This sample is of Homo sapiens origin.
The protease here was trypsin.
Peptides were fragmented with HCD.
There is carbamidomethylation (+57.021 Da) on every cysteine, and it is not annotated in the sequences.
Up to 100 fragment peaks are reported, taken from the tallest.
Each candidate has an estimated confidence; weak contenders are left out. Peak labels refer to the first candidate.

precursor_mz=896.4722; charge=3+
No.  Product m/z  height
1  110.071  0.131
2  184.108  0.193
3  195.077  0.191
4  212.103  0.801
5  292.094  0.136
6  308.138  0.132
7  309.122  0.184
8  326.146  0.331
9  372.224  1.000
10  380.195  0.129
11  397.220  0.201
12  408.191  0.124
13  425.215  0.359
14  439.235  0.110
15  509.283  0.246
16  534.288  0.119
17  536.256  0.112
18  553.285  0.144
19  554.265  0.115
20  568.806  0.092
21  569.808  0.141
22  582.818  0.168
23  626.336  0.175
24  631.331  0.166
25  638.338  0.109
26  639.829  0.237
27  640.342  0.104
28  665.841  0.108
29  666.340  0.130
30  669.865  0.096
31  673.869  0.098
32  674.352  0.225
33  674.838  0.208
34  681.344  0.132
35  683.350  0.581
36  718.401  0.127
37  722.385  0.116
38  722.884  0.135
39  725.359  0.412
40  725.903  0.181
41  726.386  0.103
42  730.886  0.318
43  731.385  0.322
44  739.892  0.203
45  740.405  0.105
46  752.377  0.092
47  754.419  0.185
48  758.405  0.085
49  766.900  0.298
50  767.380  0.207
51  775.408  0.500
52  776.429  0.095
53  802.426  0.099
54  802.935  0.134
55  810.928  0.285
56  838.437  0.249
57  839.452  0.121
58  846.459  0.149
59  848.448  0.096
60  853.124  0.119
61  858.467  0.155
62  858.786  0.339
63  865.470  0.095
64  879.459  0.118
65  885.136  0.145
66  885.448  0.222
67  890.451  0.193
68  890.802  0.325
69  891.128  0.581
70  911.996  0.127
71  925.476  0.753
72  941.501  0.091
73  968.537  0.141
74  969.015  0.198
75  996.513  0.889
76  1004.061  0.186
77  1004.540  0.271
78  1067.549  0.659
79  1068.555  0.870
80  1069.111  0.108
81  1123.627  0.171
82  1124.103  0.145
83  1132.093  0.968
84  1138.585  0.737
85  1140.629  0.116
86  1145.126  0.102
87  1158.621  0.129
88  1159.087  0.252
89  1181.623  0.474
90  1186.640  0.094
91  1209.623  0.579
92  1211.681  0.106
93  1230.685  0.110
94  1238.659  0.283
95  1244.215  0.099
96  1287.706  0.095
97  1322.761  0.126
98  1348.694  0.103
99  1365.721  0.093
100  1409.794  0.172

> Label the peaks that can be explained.
y3 +PQK	372.224
y4 +H	509.283
y6 +SE	725.359
y7 +I	838.437
y8 +S	925.476
y9 +A	996.513
y10 +A	1067.549
y11 +A	1138.585
y12 +A	1209.623
y21++	1132.093
y22++ +V	1181.623
y23++ +N	1238.659
b2 +NP	212.103
b3 +N	326.146
b4 +V	425.215
b7 +QQA	752.377
b11++	639.829
b12++ +S	683.350
b13++ +L	739.892
b14++ +A	775.408
b15++ +A	810.928
b2-NH3	195.077
b3-H2O	308.138
b3-NH3	309.122
b4-NH3	408.191
b9-NH3	1004.540
b12-H2O++	674.352
b12-NH3++	674.838
b13-H2O++	730.886
b13-NH3++	731.385
b14-NH3++	766.900
b15-NH3++	802.426
a2	184.108
a4	397.220
precursor-NH3+++	890.802
imm. H	110.071
precursor-NH3+++ M+1	891.128
y10 M+1	1068.555

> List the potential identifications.
NPNVQQALRQESLAAAASISEHPQK - 0.99

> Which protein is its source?
Cytochrome P450 11B1, mitochondrial (CYP11B1, P15538), residues 333 to 357.

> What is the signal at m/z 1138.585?
Ion: y11. m/z: 1138.585. Corresponds to the last 11 residues (AAASISEHPQK), charge 1+.

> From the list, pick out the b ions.
b2, b3, b4, b7, b11, b12, b13, b14 and b15.